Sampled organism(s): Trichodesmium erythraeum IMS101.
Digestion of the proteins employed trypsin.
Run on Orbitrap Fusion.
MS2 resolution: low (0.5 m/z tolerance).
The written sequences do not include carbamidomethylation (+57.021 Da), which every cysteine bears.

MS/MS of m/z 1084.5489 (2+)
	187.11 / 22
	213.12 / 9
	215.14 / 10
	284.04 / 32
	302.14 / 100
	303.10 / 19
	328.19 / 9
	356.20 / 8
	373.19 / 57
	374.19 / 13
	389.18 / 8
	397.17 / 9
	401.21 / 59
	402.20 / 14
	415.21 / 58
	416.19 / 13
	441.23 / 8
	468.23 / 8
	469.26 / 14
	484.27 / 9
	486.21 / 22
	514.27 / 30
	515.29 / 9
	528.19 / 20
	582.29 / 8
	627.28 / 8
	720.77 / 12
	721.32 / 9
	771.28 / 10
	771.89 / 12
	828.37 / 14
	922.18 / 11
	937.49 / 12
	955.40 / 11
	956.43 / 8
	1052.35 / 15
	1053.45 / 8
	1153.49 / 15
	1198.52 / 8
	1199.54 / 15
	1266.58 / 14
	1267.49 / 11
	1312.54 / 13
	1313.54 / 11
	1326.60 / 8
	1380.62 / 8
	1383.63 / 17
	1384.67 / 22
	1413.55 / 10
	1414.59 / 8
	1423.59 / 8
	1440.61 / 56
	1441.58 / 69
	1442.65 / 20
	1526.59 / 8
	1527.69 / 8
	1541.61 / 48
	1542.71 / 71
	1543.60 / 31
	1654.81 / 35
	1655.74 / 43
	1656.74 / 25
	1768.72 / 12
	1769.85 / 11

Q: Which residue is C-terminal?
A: It is lysine (K).

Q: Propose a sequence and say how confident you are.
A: VSDVILTGGGADFFREDLEK, probability 99%

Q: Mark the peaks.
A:
b2 187.11
b3-18 284.04
b3 302.14
a4 373.19
y3 389.18
b4 401.21
b4+i 402.20
y4-18 or a5 486.21
b5 514.27
b5+i 515.29
b6 627.28
y13^2 720.77
y14^2 or y6-18 771.28
y15^2 828.37
y9 1198.52
y11 1326.60
y12 1383.63
y13-17 1423.59
y13 1440.61
y14 1541.61
y15 1654.81
y15+i 1655.74